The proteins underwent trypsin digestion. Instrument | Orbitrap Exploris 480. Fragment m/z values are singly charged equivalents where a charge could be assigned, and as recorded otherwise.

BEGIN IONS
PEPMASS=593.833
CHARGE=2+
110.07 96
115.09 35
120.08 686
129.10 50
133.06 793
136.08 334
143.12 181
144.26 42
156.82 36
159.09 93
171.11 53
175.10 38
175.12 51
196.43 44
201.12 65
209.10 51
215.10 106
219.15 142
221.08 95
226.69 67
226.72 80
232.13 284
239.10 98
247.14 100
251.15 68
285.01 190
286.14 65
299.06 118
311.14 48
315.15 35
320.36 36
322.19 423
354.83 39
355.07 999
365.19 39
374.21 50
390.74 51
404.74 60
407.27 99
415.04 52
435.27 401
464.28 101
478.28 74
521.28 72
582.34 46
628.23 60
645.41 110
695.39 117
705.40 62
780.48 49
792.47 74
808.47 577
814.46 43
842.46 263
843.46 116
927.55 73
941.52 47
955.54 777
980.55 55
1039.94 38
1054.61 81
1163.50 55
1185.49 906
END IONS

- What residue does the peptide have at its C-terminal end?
  Asparagine, symbol N.

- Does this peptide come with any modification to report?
  No modification to report.

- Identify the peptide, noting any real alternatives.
  IAHIPLYFVN 99%

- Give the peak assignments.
  133.06 [y1] | 232.13 [y2] | 322.19 [b3] | 435.27 [b4] | 645.41 [b6] | 808.47 [b7] | 404.74 [b7^2] | 955.54 [b8] | 478.28 [b8^2] | 1054.61 [b9] | 215.10 [y2-17] | 407.27 [a4] | 780.48 [a7] | 927.55 [a8] | 209.10 [internal-AH] | 219.15 [internal-FV-28] | 247.14 [internal-FV] | 251.15 [internal-HI] | 311.14 [internal-YF] | 521.28 [internal-PLYF] | 110.07 [imm. H] | 120.08 [imm. F] | 136.08 [imm. Y]

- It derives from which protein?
  Aladin (AAAS, Q9NRG9), residues 479 to 488.

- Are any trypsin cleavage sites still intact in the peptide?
  No missed sites.

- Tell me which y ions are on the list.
  y1 and y2.